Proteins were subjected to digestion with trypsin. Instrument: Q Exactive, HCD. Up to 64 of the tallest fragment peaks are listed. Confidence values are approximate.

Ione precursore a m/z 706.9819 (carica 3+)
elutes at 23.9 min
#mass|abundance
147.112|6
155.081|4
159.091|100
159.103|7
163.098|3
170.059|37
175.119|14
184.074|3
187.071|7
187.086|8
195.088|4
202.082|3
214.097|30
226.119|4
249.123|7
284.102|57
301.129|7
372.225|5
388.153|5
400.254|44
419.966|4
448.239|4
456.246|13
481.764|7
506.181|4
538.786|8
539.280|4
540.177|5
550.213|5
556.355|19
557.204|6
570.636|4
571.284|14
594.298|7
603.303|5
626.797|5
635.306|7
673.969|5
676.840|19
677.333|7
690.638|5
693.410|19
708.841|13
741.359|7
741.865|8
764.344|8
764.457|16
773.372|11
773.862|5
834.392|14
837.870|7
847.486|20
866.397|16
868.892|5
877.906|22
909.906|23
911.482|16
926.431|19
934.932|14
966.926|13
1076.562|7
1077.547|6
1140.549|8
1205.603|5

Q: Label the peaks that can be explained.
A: y1 = 147.112, int. PG = 155.081, imm(W) = 159.091, int. GE = 187.071, int. NS = 202.082, b2-NH3 = 284.102, b2 = 301.129, y4 = 400.254, int. HRPG = 448.239, y8²⁺ = 456.246, y5 = 556.355, b5-NH3 = 557.204, y12-CH4SO²⁺ = 603.303, y12-NH3²⁺ = 626.797, y12²⁺ = 635.306, y13-CH4SO²⁺ = 676.840, y6 = 693.410, y13²⁺ = 708.841, y14-CH4SO²⁺ = 741.359, y14-CH4SO²⁺+i = 741.865, y14-H2O²⁺ = 764.344, y7 = 764.457, y14²⁺ = 773.372, y16-CH4SO²⁺ = 834.392, y15²⁺ = 837.870, y8-CH4SO = 847.486, y16²⁺ = 866.397, y17-CH4SO²⁺ = 877.906, y17²⁺ = 909.906, y8 = 911.482, y18-CH4SO²⁺ = 934.932, y18²⁺ = 966.926, y11-CH4SO = 1076.562, y11 = 1140.549, y12-CH4SO = 1205.603

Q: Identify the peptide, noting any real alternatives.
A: WNSGEEFEGGN[Deamidated]M[Oxidation]AHRPGVK 99%

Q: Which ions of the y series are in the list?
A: y1, y4, y5, y6, y7, y8, y11, y12, y13, y14, y15, y16, y17 and y18.

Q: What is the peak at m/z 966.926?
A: Peak m/z 966.926 -> y18²⁺: the last 18 residues (NSGEEFEGGNMAHRPGVK), charge 2+.